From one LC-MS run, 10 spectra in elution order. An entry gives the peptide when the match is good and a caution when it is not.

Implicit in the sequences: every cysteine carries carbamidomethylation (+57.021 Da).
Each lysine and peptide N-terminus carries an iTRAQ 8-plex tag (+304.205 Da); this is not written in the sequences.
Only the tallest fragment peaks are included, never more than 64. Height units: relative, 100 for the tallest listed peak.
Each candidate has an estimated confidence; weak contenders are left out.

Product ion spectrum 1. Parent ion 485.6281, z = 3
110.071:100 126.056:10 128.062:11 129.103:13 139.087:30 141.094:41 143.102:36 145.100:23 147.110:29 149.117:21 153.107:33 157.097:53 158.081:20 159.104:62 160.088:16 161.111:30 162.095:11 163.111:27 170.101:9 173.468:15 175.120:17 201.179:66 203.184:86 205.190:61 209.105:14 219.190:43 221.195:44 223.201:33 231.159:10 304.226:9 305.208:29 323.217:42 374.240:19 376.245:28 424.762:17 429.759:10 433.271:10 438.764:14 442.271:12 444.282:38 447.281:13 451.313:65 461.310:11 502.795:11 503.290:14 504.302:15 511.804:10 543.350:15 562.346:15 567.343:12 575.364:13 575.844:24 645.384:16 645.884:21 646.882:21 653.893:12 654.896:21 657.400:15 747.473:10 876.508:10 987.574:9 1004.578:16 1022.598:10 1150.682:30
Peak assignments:
| m/z | ion |
|---|---|
| 451.313 | y1 +K |
| 461.310 | b1 +R |
| 231.159 | b1++ |
| 876.508 | b5 |
| 438.764 | b5++ |
| 1004.578 | b6 +Q |
| 502.795 | b6++ |
| 562.346 | y2-NH3 |
| 543.350 | b2-NH3 |
| 657.400 | b3-NH3 |
| 429.759 | b5-H2O++ |
Sequence: RVNTTQK
Confidence: moderate, 75%
Next best: something else, very low, 25%

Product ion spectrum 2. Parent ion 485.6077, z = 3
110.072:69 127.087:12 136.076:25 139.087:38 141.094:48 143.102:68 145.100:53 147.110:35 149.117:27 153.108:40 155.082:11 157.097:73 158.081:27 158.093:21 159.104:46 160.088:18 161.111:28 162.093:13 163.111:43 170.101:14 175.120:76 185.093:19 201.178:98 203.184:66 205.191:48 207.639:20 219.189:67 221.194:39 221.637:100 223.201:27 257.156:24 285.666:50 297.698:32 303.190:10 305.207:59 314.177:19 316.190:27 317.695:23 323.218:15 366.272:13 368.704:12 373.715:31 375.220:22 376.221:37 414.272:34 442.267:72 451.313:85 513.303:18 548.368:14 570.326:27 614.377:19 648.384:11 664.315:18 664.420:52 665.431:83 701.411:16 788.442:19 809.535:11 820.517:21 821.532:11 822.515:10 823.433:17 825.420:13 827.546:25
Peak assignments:
| m/z | ion |
|---|---|
| 451.313 | y1 +K |
| 614.377 | y2 +Y |
| 701.411 | y3 +S |
| 788.442 | y4 +S |
| 442.267 | b1 +H |
| 221.637 | b1++ |
| 513.303 | b2 +A |
| 257.156 | b2++ |
| 570.326 | b3 +G |
| 285.666 | b3++ |
| 368.704 | b5-H2O++ |
| 823.433 | b6-H2O |
| 414.272 | a1 |
| 110.072 | Imm-H |
| 136.076 | Imm-Y |
Sequence: HAGPSSYK
Confidence: very high, 99%
Next best: none

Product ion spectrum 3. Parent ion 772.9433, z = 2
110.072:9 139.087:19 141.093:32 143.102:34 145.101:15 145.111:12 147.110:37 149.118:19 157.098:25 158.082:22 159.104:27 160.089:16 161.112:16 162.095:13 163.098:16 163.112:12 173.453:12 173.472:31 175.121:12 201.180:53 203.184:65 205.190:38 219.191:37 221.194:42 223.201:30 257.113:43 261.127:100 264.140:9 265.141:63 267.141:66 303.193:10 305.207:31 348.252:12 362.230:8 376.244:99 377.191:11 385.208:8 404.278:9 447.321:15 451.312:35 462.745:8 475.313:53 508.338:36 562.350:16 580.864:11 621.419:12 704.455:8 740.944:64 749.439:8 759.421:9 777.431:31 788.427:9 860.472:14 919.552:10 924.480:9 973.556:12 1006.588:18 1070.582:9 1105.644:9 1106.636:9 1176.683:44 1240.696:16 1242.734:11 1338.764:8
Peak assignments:
| m/z | ion |
|---|---|
| 451.312 | y1 +K |
| 508.338 | y2 +G |
| 621.419 | y3 +I |
| 1070.582 | y7 |
| 376.244 | b1 +A |
| 475.313 | b2 +V |
| 562.350 | b3 +S |
| 777.431 | b5 +SQ |
| 924.480 | b6 +M[Oxidation] |
| 704.455 | y4-CH4SO |
| 1105.644 | y8-CH4SO |
| 759.421 | b5-H2O |
| 860.472 | b6-CH4SO |
| 973.556 | b7-CH4SO |
| 348.252 | a1 |
| 447.321 | a2 |
| 749.439 | a5 |
| 740.944 | precursor-CH4SO++ |
Sequence: AVSSQM[Oxidation]IGK
Confidence: very high, 99%
Next best: none

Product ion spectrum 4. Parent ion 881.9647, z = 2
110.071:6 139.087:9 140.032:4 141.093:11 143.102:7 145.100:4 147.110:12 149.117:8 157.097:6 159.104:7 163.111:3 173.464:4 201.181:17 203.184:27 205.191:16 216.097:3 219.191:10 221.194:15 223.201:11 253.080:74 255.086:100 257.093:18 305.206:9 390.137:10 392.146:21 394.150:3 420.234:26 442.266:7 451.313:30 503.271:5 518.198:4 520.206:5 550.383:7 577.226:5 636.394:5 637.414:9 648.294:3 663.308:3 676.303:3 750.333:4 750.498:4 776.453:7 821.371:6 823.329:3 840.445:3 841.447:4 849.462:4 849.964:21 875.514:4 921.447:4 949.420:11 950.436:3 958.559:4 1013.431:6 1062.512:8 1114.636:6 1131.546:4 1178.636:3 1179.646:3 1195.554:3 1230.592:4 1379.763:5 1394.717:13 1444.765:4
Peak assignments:
| m/z | ion |
|---|---|
| 451.313 | y1 +K |
| 550.383 | y2 +V |
| 637.414 | y3 +S |
| 750.498 | y4 +L |
| 420.234 | b1 +D |
| 1013.431 | b6 |
| 1178.636 | y8-H2O |
| 1179.646 | y8-NH3 |
| 503.271 | b2-CH4SO |
| 663.308 | b3-CH4SO |
| 750.333 | b4-CH4SO |
| 821.371 | b5-CH4SO |
| 1062.512 | b7-CH4SO |
| 849.964 | precursor-CH4SO++ |
Sequence: DM[Oxidation]CSAQLSVK
Confidence: high, 90%
Next best: none

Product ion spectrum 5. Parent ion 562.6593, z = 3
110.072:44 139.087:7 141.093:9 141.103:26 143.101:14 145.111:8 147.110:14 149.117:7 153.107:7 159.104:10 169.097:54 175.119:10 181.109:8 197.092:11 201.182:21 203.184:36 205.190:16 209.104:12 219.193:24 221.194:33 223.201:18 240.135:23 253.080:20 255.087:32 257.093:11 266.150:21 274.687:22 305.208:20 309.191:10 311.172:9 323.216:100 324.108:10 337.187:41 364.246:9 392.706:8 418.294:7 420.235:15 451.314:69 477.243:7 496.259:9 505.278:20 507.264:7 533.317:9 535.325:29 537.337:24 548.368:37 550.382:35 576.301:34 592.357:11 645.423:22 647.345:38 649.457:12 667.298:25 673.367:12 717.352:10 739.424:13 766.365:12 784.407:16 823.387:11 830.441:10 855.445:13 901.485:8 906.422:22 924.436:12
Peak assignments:
| m/z | ion |
|---|---|
| 451.314 | y1 +K |
| 550.382 | y2 +V |
| 420.235 | b1 +D |
| 507.264 | b2 +S |
| 667.298 | b3 +C |
| 766.365 | b4 +V |
| 823.387 | b5 +G |
| 924.436 | b6 +T |
| 906.422 | b6-H2O |
| 305.208 | tag ion |
Sequence: DSCVGTLVVK
Confidence: very high, 99%
Next best: none

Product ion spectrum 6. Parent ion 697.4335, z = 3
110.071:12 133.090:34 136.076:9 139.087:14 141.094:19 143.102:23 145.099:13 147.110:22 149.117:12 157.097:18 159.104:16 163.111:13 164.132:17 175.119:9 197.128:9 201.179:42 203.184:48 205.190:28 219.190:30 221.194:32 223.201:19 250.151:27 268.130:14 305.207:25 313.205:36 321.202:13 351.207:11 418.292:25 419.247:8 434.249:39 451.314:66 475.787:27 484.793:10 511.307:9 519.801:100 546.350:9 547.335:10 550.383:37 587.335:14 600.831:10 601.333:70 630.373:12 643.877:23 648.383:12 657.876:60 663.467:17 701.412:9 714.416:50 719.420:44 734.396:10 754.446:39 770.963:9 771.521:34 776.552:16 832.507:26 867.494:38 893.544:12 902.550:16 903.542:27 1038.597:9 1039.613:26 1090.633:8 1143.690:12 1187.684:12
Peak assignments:
| m/z | ion |
|---|---|
| 451.314 | y1 +K |
| 550.383 | y2 +V |
| 663.467 | y3 +I |
| 776.552 | y4 +L |
| 434.249 | b1 +E |
| 1038.597 | b4 +KGD |
| 519.801 | b4++ |
| 601.333 | b5++ +Y |
| 657.876 | b6++ +I |
| 714.416 | b7++ +L |
| 770.963 | b8++ +I |
| 136.076 | Imm-Y |
Sequence: EKGDYILIVK
Confidence: very high, 99%
Next best: none

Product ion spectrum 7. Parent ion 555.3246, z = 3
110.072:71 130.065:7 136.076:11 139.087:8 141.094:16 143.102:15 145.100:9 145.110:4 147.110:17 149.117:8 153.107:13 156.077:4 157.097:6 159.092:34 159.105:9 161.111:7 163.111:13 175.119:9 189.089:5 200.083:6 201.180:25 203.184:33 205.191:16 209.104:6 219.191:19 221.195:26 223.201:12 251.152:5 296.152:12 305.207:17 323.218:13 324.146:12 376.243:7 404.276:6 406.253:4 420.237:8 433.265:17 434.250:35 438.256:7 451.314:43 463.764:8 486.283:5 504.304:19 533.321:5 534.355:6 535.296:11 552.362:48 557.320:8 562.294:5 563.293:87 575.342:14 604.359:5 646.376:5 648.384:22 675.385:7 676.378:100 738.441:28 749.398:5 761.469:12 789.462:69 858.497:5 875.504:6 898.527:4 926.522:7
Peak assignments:
| m/z | ion |
|---|---|
| 451.314 | y1 +K |
| 552.362 | y2 +T |
| 738.441 | y3 +W |
| 875.504 | y4 +H |
| 438.256 | y4++ |
| 434.250 | b1 +E |
| 563.293 | b2 +E |
| 676.378 | b3 +L |
| 789.462 | b4 +L |
| 926.522 | b5 +H |
| 463.764 | b5++ |
| 534.355 | y2-H2O |
| 486.283 | y5-NH3++ |
| 406.253 | a1 |
| 535.296 | a2 |
| 648.384 | a3 |
| 761.469 | a4 |
| 898.527 | a5 |
| 296.152 | HW-CO internal |
| 324.146 | HW internal |
| 110.072 | Imm-H |
| 159.092 | Imm-W |
Sequence: EELLHWTK
Confidence: very high, 99%
Next best: none

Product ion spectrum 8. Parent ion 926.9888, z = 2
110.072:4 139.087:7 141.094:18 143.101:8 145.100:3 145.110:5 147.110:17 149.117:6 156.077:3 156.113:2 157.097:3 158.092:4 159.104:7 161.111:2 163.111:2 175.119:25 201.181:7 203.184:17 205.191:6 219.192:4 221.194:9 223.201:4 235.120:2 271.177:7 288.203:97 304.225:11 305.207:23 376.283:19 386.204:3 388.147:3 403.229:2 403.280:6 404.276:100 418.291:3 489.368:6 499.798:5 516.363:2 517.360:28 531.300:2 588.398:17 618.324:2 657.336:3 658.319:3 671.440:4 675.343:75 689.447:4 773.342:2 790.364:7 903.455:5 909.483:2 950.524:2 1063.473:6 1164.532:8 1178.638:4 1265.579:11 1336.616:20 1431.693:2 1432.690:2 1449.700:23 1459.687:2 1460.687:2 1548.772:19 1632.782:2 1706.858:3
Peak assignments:
| m/z | ion |
|---|---|
| 175.119 | y1 +R |
| 288.203 | y2 +L |
| 403.229 | y3 +D |
| 618.324 | y5 +SQ |
| 675.343 | y6 +G |
| 790.364 | y7 +D |
| 903.455 | y8 +L |
| 1063.473 | y9 +C |
| 1164.532 | y10 +T |
| 1265.579 | y11 +T |
| 1336.616 | y12 +A |
| 1449.700 | y13 +I |
| 404.276 | b1 +V |
| 517.360 | b2 +I |
| 588.398 | b3 +A |
| 689.447 | b4 +T |
| 950.524 | b6 +TC |
| 1178.638 | b8 +LD |
| 158.092 | y1-NH3 |
| 271.177 | y2-NH3 |
| 386.204 | y3-NH3 |
| 657.336 | y6-H2O |
| 658.319 | y6-NH3 |
| 773.342 | y7-NH3 |
| 1431.693 | y13-H2O |
| 1432.690 | y13-NH3 |
| 671.440 | b4-H2O |
| 1548.772 | b12-NH3 |
| 376.283 | a1 |
| 489.368 | a2 |
| 388.147 | DGSQ internal |
Sequence: VIATTCLDGSQDLR
Confidence: very high, 99%
Next best: none

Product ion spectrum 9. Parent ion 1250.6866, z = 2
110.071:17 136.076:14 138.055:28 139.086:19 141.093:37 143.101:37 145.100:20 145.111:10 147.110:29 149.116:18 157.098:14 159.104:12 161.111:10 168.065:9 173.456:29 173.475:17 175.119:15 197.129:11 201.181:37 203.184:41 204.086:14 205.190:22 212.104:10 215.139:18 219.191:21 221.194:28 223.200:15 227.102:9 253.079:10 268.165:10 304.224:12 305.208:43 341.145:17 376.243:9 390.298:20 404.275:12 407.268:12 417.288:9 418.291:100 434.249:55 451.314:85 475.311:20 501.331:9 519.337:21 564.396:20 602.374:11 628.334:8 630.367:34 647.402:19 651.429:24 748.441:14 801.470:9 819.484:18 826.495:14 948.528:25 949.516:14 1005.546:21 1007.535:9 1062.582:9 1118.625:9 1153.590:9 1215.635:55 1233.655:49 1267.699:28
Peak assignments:
| m/z | ion |
|---|---|
| 451.314 | y1 +K |
| 564.396 | y2 +I |
| 651.429 | y3 +S |
| 1267.699 | y8 |
| 418.291 | b1 +I |
| 519.337 | b2 +T |
| 647.402 | b3 +Q |
| 748.441 | b4 +T |
| 819.484 | b5 +A |
| 948.528 | b6 +E |
| 1005.546 | b7 +G |
| 1118.625 | b8 +L |
| 1233.655 | b9 +D |
| 501.331 | b2-H2O |
| 630.367 | b3-NH3 |
| 801.470 | b5-H2O |
| 1215.635 | b9-H2O |
| 390.298 | a1 |
| 227.102 | PE internal |
| 341.145 | PEN internal |
| 136.076 | Imm-Y |
| 305.208 | tag ion |
Sequence: ITQTAEGLDPENYLSIK
Confidence: very high, 99%
Next best: none

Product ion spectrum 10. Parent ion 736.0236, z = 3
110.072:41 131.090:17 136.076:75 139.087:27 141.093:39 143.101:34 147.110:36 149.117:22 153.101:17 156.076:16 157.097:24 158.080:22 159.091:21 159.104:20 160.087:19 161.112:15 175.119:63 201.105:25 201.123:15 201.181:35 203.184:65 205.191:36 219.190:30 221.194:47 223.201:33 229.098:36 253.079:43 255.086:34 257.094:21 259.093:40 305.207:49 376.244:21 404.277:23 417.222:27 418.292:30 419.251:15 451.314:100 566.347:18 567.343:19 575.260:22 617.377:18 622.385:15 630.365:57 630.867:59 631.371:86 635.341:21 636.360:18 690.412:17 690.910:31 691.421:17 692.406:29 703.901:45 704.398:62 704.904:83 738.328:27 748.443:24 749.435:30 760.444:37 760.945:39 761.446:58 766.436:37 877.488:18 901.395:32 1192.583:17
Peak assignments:
| m/z | ion |
|---|---|
| 175.119 | y1 +R |
| 635.341 | y5 |
| 748.443 | y6 +L |
| 877.488 | y7 +E |
| 1192.583 | y10 +DAE |
| 419.251 | b1 +N |
| 738.328 | b4 +M[Oxidation]DG |
| 901.395 | b5 +Y |
| 136.076 | Imm-Y |
Sequence: NM[Oxidation]DGYIDAEELAEIFR
Confidence: high, 90%
Next best: none

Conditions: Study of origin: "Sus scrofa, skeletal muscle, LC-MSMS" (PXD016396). Taxonomy: Sus scrofa domesticus. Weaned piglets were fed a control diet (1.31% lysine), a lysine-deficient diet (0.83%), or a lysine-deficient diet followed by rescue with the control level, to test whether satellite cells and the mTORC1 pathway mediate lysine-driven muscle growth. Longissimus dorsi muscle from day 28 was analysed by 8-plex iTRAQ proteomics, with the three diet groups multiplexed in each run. Sample conditions: run type: fraction series; strain: Duroc x Landrace x Large White crossbred; material: longissimus dorsi skeletal muscle; multiplexed diets: control (1.31% lysine), lysine deficiency (0.83% lysine), lysine rescue, pooled reference; fraction: 14. Proteolytic enzyme: trypsin. Mass spectrometer Orbitrap Fusion, fragmentation HCD.